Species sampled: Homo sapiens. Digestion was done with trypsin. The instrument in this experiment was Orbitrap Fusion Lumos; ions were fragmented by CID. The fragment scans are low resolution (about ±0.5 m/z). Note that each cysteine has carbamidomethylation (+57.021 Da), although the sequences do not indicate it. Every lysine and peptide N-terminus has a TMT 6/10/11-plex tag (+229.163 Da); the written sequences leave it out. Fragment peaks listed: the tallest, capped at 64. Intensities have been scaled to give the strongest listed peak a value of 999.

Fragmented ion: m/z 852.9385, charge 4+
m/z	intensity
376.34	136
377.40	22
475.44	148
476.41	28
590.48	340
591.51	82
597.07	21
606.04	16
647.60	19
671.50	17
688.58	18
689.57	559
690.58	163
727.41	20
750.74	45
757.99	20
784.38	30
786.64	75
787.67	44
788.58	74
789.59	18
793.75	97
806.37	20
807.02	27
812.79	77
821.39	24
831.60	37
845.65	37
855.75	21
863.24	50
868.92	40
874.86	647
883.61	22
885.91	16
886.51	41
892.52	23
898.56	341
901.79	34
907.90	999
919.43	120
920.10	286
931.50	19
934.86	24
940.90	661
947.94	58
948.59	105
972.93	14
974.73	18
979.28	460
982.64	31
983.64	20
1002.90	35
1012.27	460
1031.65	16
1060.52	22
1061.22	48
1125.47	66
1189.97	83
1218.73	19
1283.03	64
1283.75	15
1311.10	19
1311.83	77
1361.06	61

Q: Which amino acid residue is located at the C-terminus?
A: Lysine (K).

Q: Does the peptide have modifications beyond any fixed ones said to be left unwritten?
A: The answer is no.

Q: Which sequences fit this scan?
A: EGHSPEGSTVTYHLLGPQEEGEGVVDVK
Estimated probability: 99%

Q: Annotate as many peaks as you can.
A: 376.34 = y1; 377.40 = y1 13C; 475.44 = y2; 476.41 = y2 13C; 590.48 = y3; 591.51 = y3 13C; 689.57 = y4; 690.58 = y4 13C; 786.64 = y13++; 788.58 = y5; 789.59 = y5 13C; 793.75 = b20+++; 845.65 = y6; 863.24 = b14++; 874.86 = b23+++; 907.90 = b24+++; 919.43 = b15++; 940.90 = b25+++; 979.28 = b26+++; 1012.27 = b27+++; 1031.65 = y8; 1060.52 = b18++; 1189.97 = b20++

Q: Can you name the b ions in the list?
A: b14, b15, b18, b20, b23, b24, b25, b26 and b27.

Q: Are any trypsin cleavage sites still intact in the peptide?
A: Missed cleavages: none.

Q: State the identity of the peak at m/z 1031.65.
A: The signal at m/z 1031.65 is annotated y8: the last 8 residues (GEGVVDVK), charge 1+.